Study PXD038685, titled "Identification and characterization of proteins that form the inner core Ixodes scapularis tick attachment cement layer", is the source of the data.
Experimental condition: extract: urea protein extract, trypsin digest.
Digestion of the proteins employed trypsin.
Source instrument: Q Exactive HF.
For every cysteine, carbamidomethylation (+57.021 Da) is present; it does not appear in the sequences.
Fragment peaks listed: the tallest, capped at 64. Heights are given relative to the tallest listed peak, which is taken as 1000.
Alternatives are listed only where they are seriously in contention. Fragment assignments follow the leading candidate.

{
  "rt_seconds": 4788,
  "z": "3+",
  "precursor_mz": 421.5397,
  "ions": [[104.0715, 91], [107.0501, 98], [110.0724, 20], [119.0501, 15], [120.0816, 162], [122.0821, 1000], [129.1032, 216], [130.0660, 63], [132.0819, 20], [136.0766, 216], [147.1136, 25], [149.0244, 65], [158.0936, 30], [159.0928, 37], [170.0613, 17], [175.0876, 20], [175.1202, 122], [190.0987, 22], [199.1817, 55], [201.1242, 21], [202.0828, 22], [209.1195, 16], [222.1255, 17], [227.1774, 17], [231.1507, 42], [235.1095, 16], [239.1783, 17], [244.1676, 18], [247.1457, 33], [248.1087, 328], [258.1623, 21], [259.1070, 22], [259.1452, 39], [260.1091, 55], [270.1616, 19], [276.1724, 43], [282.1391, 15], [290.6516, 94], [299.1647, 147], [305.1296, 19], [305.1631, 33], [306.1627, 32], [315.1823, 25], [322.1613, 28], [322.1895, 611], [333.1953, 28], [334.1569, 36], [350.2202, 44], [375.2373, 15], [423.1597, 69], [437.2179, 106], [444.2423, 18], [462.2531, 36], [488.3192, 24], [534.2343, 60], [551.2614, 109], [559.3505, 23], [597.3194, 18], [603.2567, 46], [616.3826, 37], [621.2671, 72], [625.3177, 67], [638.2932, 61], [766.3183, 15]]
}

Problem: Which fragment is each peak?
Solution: 175.12 = y1 +R | 322.19 = y2 +F | 437.22 = y3 +D | 551.26 = y4 +N | 638.29 = y5 +S | 276.17 = b2 +KF | 462.25 = b3 +W | 625.32 = b4 +Y | 158.09 = y1-NH3 | 305.16 = y2-NH3 | 534.23 = y4-NH3 | 621.27 = y5-NH3 | 258.16 = b2-H2O | 259.15 = b2-NH3 | 444.24 = b3-H2O | 597.32 = a4 | 120.08 = immonium F | 136.08 = immonium Y | 159.09 = immonium W

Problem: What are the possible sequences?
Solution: KFWYSNDFR (0.99)

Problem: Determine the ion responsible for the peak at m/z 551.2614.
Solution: m/z 551.2614 is assigned as y4, that is, the last 4 residues (NDFR), charge 1+.